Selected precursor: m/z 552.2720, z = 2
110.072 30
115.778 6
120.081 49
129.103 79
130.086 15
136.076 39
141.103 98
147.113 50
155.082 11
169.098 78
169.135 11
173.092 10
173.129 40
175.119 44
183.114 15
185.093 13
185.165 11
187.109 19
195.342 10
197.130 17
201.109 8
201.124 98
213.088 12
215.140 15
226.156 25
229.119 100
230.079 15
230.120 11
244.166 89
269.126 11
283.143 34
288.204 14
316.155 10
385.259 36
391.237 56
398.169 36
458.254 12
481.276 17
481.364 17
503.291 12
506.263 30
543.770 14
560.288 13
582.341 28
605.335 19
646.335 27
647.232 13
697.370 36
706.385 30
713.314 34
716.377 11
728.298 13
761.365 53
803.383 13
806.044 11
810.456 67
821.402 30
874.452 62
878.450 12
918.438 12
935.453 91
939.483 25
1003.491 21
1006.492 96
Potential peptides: {"PANDTVDFPK": "very high"}
Modified residues: none | Elemental formula: C49H74N12O17 | Monoisotopic mass: 1102.5295 Da | Precursor error: -0.0 ppm | Explained intensity: 56% | Backbone bonds with an ion: 9 of 9 | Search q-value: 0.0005 | Species: Homo sapiens | Observed mass: 1102.529 Da
Explained peaks: 141.103 is a2, 201.124 is internal TV, 1006.492 is y9, 935.453 is y8, 244.166 is y2, 129.103 is y1-H2O, 169.098 is b2, 391.237 is y3, 147.113 is y1, 120.081 is imm. F, 173.129 is internal TV-CO, 398.169 is b4, 713.314 is b7, 283.143 is b3, 821.402 is y7, 506.263 is y4, 706.385 is y6, 226.156 is y2-H2O, 605.335 is y5, 183.114 is internal TV-H2O, 130.086 is y1-NH3, 230.079 is internal ND, 543.770 is precursor-NH3++, 918.438 is y8-NH3, 316.155 is internal DTV

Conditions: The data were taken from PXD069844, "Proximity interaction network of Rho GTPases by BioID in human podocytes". The sample is from Homo sapiens. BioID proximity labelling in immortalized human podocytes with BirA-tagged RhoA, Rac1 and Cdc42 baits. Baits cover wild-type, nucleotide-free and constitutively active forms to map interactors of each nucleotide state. Doxycycline-induced BirA-Rho GTPase, 50 uM biotin 16 h, RIPA lysis, streptavidin pulldown, gel stacking band, trypsin digestion, nanoLC 3 h gradient, Orbitrap Fusion HCD, Mascot search. The sample: material: immortalized podocytes, streptavidin pulldown; treatment: BioID bait Rac1; genotype: wild type. Proteins were proteolysed with trypsin. The measurements were made on Orbitrap Fusion.